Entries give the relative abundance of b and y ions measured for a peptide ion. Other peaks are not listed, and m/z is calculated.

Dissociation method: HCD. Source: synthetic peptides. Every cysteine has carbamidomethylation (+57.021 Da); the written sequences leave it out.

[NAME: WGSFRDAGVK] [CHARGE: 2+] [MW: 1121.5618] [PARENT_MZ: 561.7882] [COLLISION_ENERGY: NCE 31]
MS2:
mz: 147.113 rel: 98 ann: y1;
mz: 244.108 rel: 14 ann: b2;
mz: 246.181 rel: 16 ann: y2;
mz: 303.203 rel: 13 ann: y3;
mz: 331.140 rel: 4 ann: b3;
mz: 374.240 rel: 94 ann: y4;
mz: 439.201 rel: 5 ann: b8 2+;
mz: 440.238 rel: 13 ann: y8 2+;
mz: 468.749 rel: 26 ann: y9 2+;
mz: 488.735 rel: 3 ann: b9 2+;
mz: 489.267 rel: 5 ann: y5;
mz: 634.310 rel: 8 ann: b5;
mz: 645.368 rel: 5 ann: y6;
mz: 749.337 rel: 93 ann: b6;
mz: 792.436 rel: 9 ann: y7;
mz: 820.374 rel: 9 ann: b7;
mz: 877.395 rel: 71 ann: b8;
mz: 879.468 rel: 27 ann: y8;
mz: 936.490 rel: 81 ann: y9;
mz: 976.464 rel: 100 ann: b9
$$$$

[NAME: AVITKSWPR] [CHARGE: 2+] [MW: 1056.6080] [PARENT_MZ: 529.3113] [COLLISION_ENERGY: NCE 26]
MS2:
mz: 171.113 rel: 34 ann: b2;
mz: 175.119 rel: 10 ann: y1;
mz: 272.172 rel: 10 ann: y2;
mz: 284.197 rel: 15 ann: b3;
mz: 337.193 rel: 3 ann: y5 2+;
mz: 385.245 rel: 14 ann: b4;
mz: 387.716 rel: 25 ann: y6 2+;
mz: 444.259 rel: 100 ann: y7 2+;
mz: 458.251 rel: 11 ann: y3;
mz: 493.793 rel: 15 ann: y8 2+;
mz: 545.283 rel: 51 ann: y4;
mz: 600.372 rel: 5 ann: b6;
mz: 673.378 rel: 35 ann: y5;
mz: 774.426 rel: 88 ann: y6;
mz: 786.451 rel: 3 ann: b7;
mz: 887.510 rel: 52 ann: y7
$$$$

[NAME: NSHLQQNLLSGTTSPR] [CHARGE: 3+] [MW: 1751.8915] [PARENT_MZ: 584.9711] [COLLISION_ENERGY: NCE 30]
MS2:
mz: 175.119 rel: 3 ann: y1;
mz: 272.172 rel: 4 ann: y2;
mz: 339.141 rel: 4 ann: b3;
mz: 354.675 rel: 3 ann: b6 2+;
mz: 359.204 rel: 6 ann: y3;
mz: 411.696 rel: 25 ann: b7 2+;
mz: 452.225 rel: 4 ann: b4;
mz: 460.251 rel: 9 ann: y4;
mz: 468.238 rel: 23 ann: b8 2+;
mz: 561.299 rel: 10 ann: y5;
mz: 580.284 rel: 12 ann: b5;
mz: 618.321 rel: 30 ann: y6;
mz: 705.353 rel: 100 ann: y7;
mz: 708.342 rel: 12 ann: b6;
mz: 818.437 rel: 41 ann: y8;
mz: 822.385 rel: 38 ann: b7;
mz: 931.521 rel: 2 ann: y9;
mz: 935.469 rel: 30 ann: b8;
mz: 1048.553 rel: 1 ann: b9
$$$$

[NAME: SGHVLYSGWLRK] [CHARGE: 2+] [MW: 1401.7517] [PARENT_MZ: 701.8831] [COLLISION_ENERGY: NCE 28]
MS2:
mz: 147.113 rel: 16 ann: y1;
mz: 282.120 rel: 75 ann: b3;
mz: 381.188 rel: 77 ann: b4;
mz: 494.272 rel: 41 ann: b5;
mz: 628.830 rel: 21 ann: b11 2+;
mz: 629.856 rel: 53 ann: y10 2+;
mz: 657.336 rel: 21 ann: b6;
mz: 658.367 rel: 12 ann: y11 2+;
mz: 659.399 rel: 13 ann: y5;
mz: 744.367 rel: 7 ann: b7;
mz: 746.431 rel: 35 ann: y6;
mz: 909.494 rel: 65 ann: y7;
mz: 1022.578 rel: 100 ann: y8;
mz: 1121.647 rel: 39 ann: y9
$$$$

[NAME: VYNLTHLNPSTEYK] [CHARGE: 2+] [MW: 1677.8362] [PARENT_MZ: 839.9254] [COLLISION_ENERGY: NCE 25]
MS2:
mz: 147.113 rel: 21 ann: y1;
mz: 263.139 rel: 18 ann: b2;
mz: 310.176 rel: 66 ann: y2;
mz: 377.182 rel: 67 ann: b3;
mz: 439.219 rel: 13 ann: y3;
mz: 490.266 rel: 16 ann: b4;
mz: 540.266 rel: 10 ann: y4;
mz: 544.772 rel: 9 ann: y9 2+;
mz: 570.296 rel: 2 ann: b10 2+;
mz: 591.314 rel: 19 ann: b5;
mz: 595.296 rel: 14 ann: y10 2+;
mz: 627.298 rel: 7 ann: y5;
mz: 651.838 rel: 19 ann: y11 2+;
mz: 685.341 rel: 7 ann: b12 2+;
mz: 708.859 rel: 97 ann: y12 2+;
mz: 724.351 rel: 91 ann: y6;
mz: 728.373 rel: 30 ann: b6;
mz: 790.391 rel: 40 ann: y13 2+;
mz: 838.394 rel: 83 ann: y7;
mz: 841.457 rel: 53 ann: b7;
mz: 951.478 rel: 59 ann: y8;
mz: 955.500 rel: 68 ann: b8;
mz: 1052.552 rel: 3 ann: b9;
mz: 1088.537 rel: 100 ann: y9;
mz: 1139.584 rel: 9 ann: b10;
mz: 1189.585 rel: 86 ann: y10;
mz: 1240.632 rel: 7 ann: b11;
mz: 1302.669 rel: 16 ann: y11;
mz: 1369.675 rel: 51 ann: b12;
mz: 1416.712 rel: 15 ann: y12;
mz: 1532.738 rel: 26 ann: b13
$$$$

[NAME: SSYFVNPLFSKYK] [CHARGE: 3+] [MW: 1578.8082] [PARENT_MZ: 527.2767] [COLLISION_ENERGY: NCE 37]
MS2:
mz: 147.113 rel: 14 ann: y1;
mz: 175.071 rel: 39 ann: b2;
mz: 310.176 rel: 39 ann: y2;
mz: 336.689 rel: 2 ann: y5 2+;
mz: 338.135 rel: 20 ann: b3;
mz: 393.231 rel: 2 ann: y6 2+;
mz: 438.271 rel: 22 ann: y3;
mz: 441.758 rel: 34 ann: y7 2+;
mz: 485.203 rel: 13 ann: b4;
mz: 498.779 rel: 9 ann: y8 2+;
mz: 525.303 rel: 48 ann: y4;
mz: 584.271 rel: 6 ann: b5;
mz: 621.848 rel: 3 ann: y10 2+;
mz: 672.372 rel: 100 ann: y5;
mz: 698.314 rel: 5 ann: b6;
mz: 717.359 rel: 1 ann: b12 2+;
mz: 785.456 rel: 23 ann: y6;
mz: 882.508 rel: 86 ann: y7;
mz: 996.551 rel: 32 ann: y8;
mz: 1095.620 rel: 14 ann: y9;
mz: 1242.688 rel: 3 ann: y10
$$$$

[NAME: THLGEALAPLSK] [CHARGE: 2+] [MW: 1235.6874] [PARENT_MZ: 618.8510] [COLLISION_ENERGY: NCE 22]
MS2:
mz: 147.113 rel: 3 ann: y1;
mz: 234.145 rel: 8 ann: y2;
mz: 239.114 rel: 100 ann: b2;
mz: 347.229 rel: 1 ann: y3;
mz: 352.198 rel: 60 ann: b3;
mz: 397.214 rel: 1 ann: b8 2+;
mz: 409.219 rel: 6 ann: b4;
mz: 444.282 rel: 31 ann: y4;
mz: 445.740 rel: 1 ann: b9 2+;
mz: 499.798 rel: 1 ann: y10 2+;
mz: 502.282 rel: 1 ann: b10 2+;
mz: 515.319 rel: 13 ann: y5;
mz: 538.262 rel: 11 ann: b5;
mz: 545.798 rel: 1 ann: b11 2+;
mz: 568.327 rel: 21 ann: y11 2+;
mz: 609.299 rel: 8 ann: b6;
mz: 628.403 rel: 9 ann: y6;
mz: 699.440 rel: 11 ann: y7;
mz: 722.383 rel: 10 ann: b7;
mz: 793.420 rel: 18 ann: b8;
mz: 828.483 rel: 5 ann: y8;
mz: 885.504 rel: 41 ann: y9;
mz: 890.473 rel: 1 ann: b9;
mz: 998.588 rel: 54 ann: y10;
mz: 1003.557 rel: 3 ann: b10;
mz: 1090.589 rel: 2 ann: b11
$$$$

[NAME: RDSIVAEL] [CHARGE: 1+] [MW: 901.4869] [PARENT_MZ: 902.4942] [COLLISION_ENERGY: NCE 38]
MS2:
mz: 272.135 rel: 100 ann: b2;
mz: 359.167 rel: 52 ann: b3;
mz: 472.251 rel: 21 ann: b4;
mz: 571.320 rel: 35 ann: b5;
mz: 771.400 rel: 60 ann: b7
$$$$

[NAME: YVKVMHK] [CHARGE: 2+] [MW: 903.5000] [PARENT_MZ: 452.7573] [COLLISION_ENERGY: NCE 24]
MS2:
mz: 147.113 rel: 2 ann: y1;
mz: 263.139 rel: 100 ann: b2;
mz: 321.691 rel: 27 ann: y5 2+;
mz: 514.281 rel: 1 ann: y4;
mz: 642.376 rel: 96 ann: y5;
mz: 741.444 rel: 2 ann: y6
$$$$

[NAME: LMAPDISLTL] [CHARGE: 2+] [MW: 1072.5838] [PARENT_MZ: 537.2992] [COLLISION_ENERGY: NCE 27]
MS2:
mz: 132.102 rel: 59 ann: y1;
mz: 233.150 rel: 100 ann: y2;
mz: 245.132 rel: 47 ann: b2;
mz: 316.169 rel: 13 ann: b3;
mz: 641.333 rel: 20 ann: b6;
mz: 728.365 rel: 23 ann: b7;
mz: 758.429 rel: 12 ann: y7;
mz: 841.449 rel: 20 ann: b8;
mz: 942.496 rel: 9 ann: b9
$$$$

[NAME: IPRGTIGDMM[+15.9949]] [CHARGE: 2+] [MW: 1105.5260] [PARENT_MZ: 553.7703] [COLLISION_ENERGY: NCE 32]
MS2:
mz: 166.053 rel: 100 ann: y1;
mz: 211.144 rel: 2 ann: b2;
mz: 297.094 rel: 23 ann: y2;
mz: 367.245 rel: 3 ann: b3;
mz: 405.727 rel: 7 ann: b8 2+;
mz: 412.121 rel: 2 ann: y3;
mz: 424.267 rel: 1 ann: b4;
mz: 469.142 rel: 3 ann: y4;
mz: 497.228 rel: 6 ann: y9 2+;
mz: 525.314 rel: 7 ann: b5;
mz: 582.226 rel: 2 ann: y5;
mz: 638.398 rel: 10 ann: b6;
mz: 695.420 rel: 10 ann: b7;
mz: 810.447 rel: 96 ann: b8;
mz: 896.396 rel: 2 ann: y8;
mz: 941.487 rel: 30 ann: b9;
mz: 993.449 rel: 9 ann: y9
$$$$

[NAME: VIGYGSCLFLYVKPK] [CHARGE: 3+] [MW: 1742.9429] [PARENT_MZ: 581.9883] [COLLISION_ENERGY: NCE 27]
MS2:
mz: 147.113 rel: 5 ann: y1;
mz: 213.160 rel: 31 ann: b2;
mz: 244.166 rel: 14 ann: y2;
mz: 270.181 rel: 4 ann: b3;
mz: 372.261 rel: 9 ann: y3;
mz: 374.242 rel: 2 ann: y6 2+;
mz: 471.329 rel: 5 ann: y4;
mz: 577.298 rel: 4 ann: b6;
mz: 584.333 rel: 3 ann: y9 2+;
mz: 627.849 rel: 5 ann: y10 2+;
mz: 634.392 rel: 6 ann: y5;
mz: 656.360 rel: 14 ann: y11 2+;
mz: 737.892 rel: 7 ann: y12 2+;
mz: 747.476 rel: 7 ann: y6;
mz: 766.403 rel: 100 ann: y13 2+;
mz: 822.945 rel: 12 ann: y14 2+;
mz: 894.545 rel: 7 ann: y7;
mz: 1007.629 rel: 2 ann: y8;
mz: 1311.713 rel: 2 ann: y11
$$$$

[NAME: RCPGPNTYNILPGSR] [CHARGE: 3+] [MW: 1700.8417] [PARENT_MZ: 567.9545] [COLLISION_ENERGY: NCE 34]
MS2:
mz: 175.119 rel: 11 ann: y1;
mz: 208.616 rel: 12 ann: y4 2+;
mz: 236.110 rel: 2 ann: b4 2+;
mz: 262.151 rel: 1 ann: y2;
mz: 265.158 rel: 2 ann: y5 2+;
mz: 284.637 rel: 1 ann: b5 2+;
mz: 317.139 rel: 19 ann: b2;
mz: 319.172 rel: 5 ann: y3;
mz: 341.658 rel: 2 ann: b6 2+;
mz: 392.182 rel: 19 ann: b7 2+;
mz: 414.192 rel: 1 ann: b3;
mz: 416.225 rel: 100 ann: y4;
mz: 471.213 rel: 25 ann: b4;
mz: 473.714 rel: 3 ann: b8 2+;
mz: 529.309 rel: 51 ann: y5;
mz: 530.735 rel: 5 ann: b9 2+;
mz: 567.799 rel: 5 ann: y10 2+;
mz: 587.277 rel: 8 ann: b10 2+;
mz: 642.393 rel: 23 ann: y6;
mz: 643.819 rel: 1 ann: b11 2+;
mz: 682.309 rel: 22 ann: b6;
mz: 756.436 rel: 53 ann: y7;
mz: 783.357 rel: 27 ann: b7;
mz: 919.500 rel: 9 ann: y8;
mz: 946.420 rel: 7 ann: b8;
mz: 1020.547 rel: 2 ann: y9;
mz: 1060.463 rel: 19 ann: b9;
mz: 1173.547 rel: 4 ann: b10;
mz: 1286.631 rel: 1 ann: b11
$$$$